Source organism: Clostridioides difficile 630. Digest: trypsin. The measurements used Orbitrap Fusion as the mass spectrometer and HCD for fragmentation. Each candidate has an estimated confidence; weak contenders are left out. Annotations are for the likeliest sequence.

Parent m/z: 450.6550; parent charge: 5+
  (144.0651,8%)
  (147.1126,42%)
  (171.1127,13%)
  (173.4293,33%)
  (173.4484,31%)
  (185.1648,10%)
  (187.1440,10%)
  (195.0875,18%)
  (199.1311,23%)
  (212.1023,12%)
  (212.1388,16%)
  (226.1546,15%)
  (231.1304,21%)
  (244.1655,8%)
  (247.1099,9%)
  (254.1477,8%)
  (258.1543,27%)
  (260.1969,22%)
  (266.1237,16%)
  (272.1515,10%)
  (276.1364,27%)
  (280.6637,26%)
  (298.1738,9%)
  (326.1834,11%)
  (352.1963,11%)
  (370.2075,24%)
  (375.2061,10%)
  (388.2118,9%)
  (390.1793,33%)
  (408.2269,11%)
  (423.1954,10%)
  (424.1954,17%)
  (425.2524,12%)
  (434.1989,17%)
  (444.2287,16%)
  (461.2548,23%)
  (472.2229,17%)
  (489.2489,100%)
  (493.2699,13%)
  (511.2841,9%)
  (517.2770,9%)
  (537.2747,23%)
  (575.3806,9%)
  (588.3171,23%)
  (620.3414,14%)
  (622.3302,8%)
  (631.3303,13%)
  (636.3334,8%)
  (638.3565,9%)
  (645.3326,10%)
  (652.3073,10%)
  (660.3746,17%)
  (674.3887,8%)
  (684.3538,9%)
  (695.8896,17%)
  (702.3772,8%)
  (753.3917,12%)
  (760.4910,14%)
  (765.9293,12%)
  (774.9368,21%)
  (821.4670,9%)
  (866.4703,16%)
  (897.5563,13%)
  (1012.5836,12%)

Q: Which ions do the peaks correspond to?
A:
147.1126  y1
187.1440  y3 2+
212.1388  b2-CH4SO
260.1969  y2
266.1237  int. AGH
276.1364  b2
326.1834  b3-CH4SO
390.1793  b3
423.1954  int. GHID
425.2524  b4-CH4SO
461.2548  a4
472.2229  b4-NH3
489.2489  b4
575.3806  y5
588.3171  b5
660.3746  y12 2+
695.8896  y13 2+
760.4910  y7
765.9293  y15-H2O 2+
774.9368  y15 2+
897.5563  y8
1012.5836  y9

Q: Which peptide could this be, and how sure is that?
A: M(ox)KNVVIGTAGHIDHGKTTLIK
Probability correct: 0.99
Other possibilities: n/a

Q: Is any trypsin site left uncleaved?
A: 2 in total, after K2 and K16.

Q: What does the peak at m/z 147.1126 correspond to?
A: m/z 147.1126 = y1; the last residue (K), charge 1+.